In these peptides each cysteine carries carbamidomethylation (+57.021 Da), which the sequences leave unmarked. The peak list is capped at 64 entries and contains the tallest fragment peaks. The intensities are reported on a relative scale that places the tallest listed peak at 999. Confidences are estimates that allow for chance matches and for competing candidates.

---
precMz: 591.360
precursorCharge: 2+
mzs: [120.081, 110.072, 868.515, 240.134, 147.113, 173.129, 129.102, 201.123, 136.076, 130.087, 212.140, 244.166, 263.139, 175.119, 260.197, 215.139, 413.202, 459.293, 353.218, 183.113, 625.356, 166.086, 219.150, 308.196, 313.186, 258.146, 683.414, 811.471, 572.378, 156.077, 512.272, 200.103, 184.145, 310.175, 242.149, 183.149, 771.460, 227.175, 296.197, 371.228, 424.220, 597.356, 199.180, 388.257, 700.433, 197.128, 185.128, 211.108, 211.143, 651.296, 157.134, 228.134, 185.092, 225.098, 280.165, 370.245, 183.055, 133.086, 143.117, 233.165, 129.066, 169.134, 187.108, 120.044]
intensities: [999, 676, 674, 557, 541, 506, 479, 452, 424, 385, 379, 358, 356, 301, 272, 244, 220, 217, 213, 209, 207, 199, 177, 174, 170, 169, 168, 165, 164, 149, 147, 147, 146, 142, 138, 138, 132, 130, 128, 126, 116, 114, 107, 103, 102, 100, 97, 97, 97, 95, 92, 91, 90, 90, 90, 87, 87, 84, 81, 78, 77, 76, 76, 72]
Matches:
#1 ISLPSLDVLPK | 99%
Modifications: none | Formula: C55H96N12O16 | Calculated monoisotopic mass: 1180.7067 Da | Intensity explained: 32% | Backbone bonds with an ion: 5 of 10 | Source protein: SFRICE_007334 (SFRICE_007334, A0A2H1VE41) | Protein's organism: Spodoptera frugiperda | Peptide ends: one end was not made by the enzyme
Ions assigned:
y8	868.515
y1	147.113
a2	173.129
y1-H2O	129.102
b2	201.123
y1-NH3	130.087
y2	244.166
int. PSLD	413.202
b2-H2O	183.113
int. PSLDVL	625.356
int. PSLDV	512.272
y7	771.460
b3-H2O	296.197

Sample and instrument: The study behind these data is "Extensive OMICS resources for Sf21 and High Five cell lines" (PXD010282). Species listed for the study: Spodoptera frugiperda and Trichoplusia ni. The sample: strain: Sf21; material: cells; extract: tryptic peptides, high pH reversed-phase prefractionated; method: MaxQuant Andromeda peak list, HCD FTMS. Proteolytic enzyme: trypsin. Peaks come from MaxQuant's processed lists, in which most multiply charged fragments are given as 1+.